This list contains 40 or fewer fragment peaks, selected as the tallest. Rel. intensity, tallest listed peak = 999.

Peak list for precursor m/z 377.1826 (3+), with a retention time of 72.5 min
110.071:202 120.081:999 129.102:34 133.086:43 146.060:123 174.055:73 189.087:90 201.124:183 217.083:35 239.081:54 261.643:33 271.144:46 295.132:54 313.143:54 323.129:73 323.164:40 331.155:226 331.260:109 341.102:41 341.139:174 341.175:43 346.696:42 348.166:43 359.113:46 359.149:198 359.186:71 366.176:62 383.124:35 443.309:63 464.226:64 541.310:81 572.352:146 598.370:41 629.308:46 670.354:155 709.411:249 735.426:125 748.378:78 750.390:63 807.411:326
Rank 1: SEKHFFTSF (moderate, 80%) or other (very weak, 20%)
Identified fragments: 110.07 [H immonium]; 120.08 [F immonium]; 189.09 [a2]; 217.08 [b2]; 464.23 [b4-H2O]; 629.31 [b5]

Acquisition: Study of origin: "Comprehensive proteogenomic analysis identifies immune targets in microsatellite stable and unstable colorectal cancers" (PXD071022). The biological source of the sample is Homo sapiens. Sample details: material: primary tumor tissue (large intestine); clinical group: colorectal adenocarcinoma; extract: HLA class I peptides (W6/32 immunoprecipitation). These are peptides measured without any protease digest. Instrument = Orbitrap Ascend.